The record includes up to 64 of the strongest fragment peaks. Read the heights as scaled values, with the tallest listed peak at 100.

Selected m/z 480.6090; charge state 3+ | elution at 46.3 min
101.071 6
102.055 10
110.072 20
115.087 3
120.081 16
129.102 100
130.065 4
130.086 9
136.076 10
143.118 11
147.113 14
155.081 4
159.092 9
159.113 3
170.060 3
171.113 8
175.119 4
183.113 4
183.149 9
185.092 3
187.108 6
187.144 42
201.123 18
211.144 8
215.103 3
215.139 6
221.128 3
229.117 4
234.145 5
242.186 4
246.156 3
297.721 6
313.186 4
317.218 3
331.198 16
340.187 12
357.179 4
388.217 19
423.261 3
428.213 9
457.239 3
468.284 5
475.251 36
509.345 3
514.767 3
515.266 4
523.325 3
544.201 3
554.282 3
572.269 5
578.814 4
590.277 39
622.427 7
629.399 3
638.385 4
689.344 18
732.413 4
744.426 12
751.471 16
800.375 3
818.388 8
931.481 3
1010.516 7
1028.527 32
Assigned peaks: 147.113 -> y1 +K | 234.145 -> y2 +S | 331.198 -> y3 +P | 388.217 -> y4 +G | 475.251 -> y5 +S | 590.277 -> y6 +D | 689.344 -> y7 +V | 818.388 -> y8 +E | 931.481 -> y9 +L | 1028.527 -> y10 +P | 514.767 -> y10++ | 578.814 -> y11++ +K | 171.113 -> b2 +LG | 509.345 -> b5 +LKP | 622.427 -> b6 +L | 751.471 -> b7 +E | 129.102 -> y1-H2O | 130.086 -> y1-NH3 | 313.186 -> y3-H2O | 457.239 -> y5-H2O | 572.269 -> y6-H2O | 800.375 -> y8-H2O | 1010.516 -> y10-H2O | 143.118 -> a2 | 155.081 -> int(GP) | 183.149 -> int(PL-CO) | 185.092 -> int(PS) | 187.108 -> int(VD-CO) | 201.123 -> int(EV-CO) | 211.144 -> int(PL) | 215.103 -> int(VD) | 229.117 -> int(EV) | 242.186 -> int(LK) | 340.187 -> int(PLE) | 468.284 -> int(KPLE) | 554.282 -> int(PLEVD) | 102.055 -> E immonium | 515.266 -> y10++ iso1
Shortlist:
  LGLKPLEVDSGPSK 99%
Formula: C64H110N16O21
Mass error: +1.4 ppm
Intensity explained: 71%
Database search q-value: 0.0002
Order not fixed by the main ion series: L1-G2

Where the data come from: Organism(s): Drosophila melanogaster. Digestion enzyme: trypsin. The instrument was Q Exactive, and the fragmentation method was HCD.